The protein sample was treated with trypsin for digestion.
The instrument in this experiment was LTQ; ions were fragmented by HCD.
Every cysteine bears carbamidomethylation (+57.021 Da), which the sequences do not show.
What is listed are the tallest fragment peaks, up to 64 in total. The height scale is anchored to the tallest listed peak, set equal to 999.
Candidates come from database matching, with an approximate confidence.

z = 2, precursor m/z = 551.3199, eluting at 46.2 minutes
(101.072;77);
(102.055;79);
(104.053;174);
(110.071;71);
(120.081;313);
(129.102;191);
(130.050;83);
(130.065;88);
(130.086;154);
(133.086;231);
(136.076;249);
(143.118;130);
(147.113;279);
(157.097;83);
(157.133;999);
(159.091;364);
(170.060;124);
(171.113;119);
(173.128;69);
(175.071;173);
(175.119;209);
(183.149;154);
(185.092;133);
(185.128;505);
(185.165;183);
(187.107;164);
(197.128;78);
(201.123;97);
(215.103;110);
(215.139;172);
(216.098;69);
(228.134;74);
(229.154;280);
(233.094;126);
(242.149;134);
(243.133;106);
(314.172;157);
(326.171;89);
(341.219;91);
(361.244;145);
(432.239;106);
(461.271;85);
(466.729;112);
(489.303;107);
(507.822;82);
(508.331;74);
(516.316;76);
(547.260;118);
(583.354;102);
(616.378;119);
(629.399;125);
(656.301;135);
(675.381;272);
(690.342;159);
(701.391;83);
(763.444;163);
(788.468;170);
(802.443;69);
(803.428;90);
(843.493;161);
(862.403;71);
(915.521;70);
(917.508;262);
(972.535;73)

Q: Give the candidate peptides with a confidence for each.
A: ALELWQTLK
ID confidence: 99%

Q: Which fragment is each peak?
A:
147.113  y1
361.244  y3
489.303  y4
675.381  y5
788.468  y6
917.508  y7
185.128  b2
314.172  b3
129.102  y1-18
130.086  y1-17
157.133  a2
101.072  imm Q
102.055  imm E
159.091  imm W
Probably co-isolated: MEDVLEVLR [z=2] - y1 175.119, y4 516.316, y5 629.399, y7 843.493, y8 972.535